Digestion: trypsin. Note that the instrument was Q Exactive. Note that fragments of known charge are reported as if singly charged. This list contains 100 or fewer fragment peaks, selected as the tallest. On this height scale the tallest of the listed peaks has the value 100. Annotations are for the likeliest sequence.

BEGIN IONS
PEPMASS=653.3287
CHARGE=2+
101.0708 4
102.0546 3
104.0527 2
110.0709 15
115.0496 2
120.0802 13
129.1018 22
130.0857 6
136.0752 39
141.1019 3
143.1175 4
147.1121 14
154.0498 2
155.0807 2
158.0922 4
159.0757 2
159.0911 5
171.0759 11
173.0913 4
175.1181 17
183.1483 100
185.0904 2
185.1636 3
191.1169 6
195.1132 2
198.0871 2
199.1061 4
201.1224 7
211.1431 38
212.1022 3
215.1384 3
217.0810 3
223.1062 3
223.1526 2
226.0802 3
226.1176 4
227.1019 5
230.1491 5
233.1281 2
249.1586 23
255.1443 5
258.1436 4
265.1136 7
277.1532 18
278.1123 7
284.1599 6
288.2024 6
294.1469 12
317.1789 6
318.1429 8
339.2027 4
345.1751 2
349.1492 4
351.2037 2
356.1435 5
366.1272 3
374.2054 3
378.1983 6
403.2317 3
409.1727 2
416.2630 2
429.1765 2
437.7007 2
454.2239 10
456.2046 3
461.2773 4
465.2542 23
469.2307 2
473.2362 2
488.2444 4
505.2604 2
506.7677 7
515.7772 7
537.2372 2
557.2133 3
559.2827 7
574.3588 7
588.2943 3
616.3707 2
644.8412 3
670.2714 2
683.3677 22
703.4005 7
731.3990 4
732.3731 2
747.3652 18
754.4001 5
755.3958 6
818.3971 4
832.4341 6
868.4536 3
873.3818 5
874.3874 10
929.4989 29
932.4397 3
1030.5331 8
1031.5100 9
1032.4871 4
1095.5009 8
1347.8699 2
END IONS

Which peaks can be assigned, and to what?
y1 +K (147.1121), y2 +M[Oxidation] (294.1469), y3 +D (409.1727), y4 +Q (537.2372), y6 +PI (747.3652), y7 +A (818.3971), y8 +N (932.4397), y9 +Y (1095.5009), b2 +PI (211.1431), b3 +Y (374.2054), b4 +N (488.2444), b5 +A (559.2827), y1-H2O (129.1018), y1-NH3 (130.0857), y2-CH4SO (230.1491), y3-CH4SO (345.1751), y4-CH4SO (473.2362), y6-CH4SO (683.3677), y7-CH4SO (754.4001), y9-CH4SO (1031.5100), a2 (183.1483), internal PIQ (339.2027), internal YNA (349.1492), internal PIQD (454.2239), immonium Q (101.0708), immonium M (104.0527), immonium Y (136.0752)

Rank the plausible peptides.
PIYNAPIQDM[Oxidation]K
Probability: 99%
Competing matches: none in contention

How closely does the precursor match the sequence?
Error in ppm: -0.5 (calculated m/z 653.3290).